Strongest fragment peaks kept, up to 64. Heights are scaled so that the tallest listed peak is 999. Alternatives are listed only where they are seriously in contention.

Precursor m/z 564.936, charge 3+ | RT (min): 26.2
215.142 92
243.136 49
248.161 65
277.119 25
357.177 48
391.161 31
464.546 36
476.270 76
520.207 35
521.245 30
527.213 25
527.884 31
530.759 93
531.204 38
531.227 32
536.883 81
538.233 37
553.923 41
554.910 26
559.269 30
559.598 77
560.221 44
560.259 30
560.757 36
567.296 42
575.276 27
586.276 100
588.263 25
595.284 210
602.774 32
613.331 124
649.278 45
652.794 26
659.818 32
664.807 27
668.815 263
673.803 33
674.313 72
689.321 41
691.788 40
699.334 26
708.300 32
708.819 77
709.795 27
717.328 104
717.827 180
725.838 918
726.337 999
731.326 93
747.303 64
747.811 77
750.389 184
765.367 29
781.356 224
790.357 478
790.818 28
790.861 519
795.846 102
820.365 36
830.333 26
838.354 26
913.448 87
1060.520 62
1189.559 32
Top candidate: LENFEFYHHDITK - secure
Chemical formula: C79H109N19O23
Calculated mass: 1691.7944 Da
Explained intensity: 75%
Neutral mass: 1691.786 Da
Fragment assignments: 248.161 is y2; 476.270 is y4; 613.331 is y5; 750.389 is y6; 913.448 is y7; 1060.520 is y8; 530.759 is y8++; 1189.559 is y9; 595.284 is y9++; 668.815 is y10++; 725.838 is y11++; 790.357 is y12++; 243.136 is b2; 357.177 is b3; 586.276 is y9-H2O++; 659.818 is y10-H2O++; 717.328 is y11-NH3++; 781.356 is y12-H2O++; 215.142 is a2; 559.269 is precursor-NH3+++; 277.119 is int FE; 391.161 is int ENF; 717.827 is y11-NH3++ isotope; 726.337 is y11++ isotope; 790.861 is y12++ isotope

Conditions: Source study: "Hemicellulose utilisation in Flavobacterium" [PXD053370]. The specimen is from Flavobacterium sp. F52. Recorded for this sample: strain: DSM2064 (UW101); material: whole cells; medium: minimal A medium with glucose. Enzyme used for proteolysis: trypsin. The spectra were recorded on Orbitrap Fusion.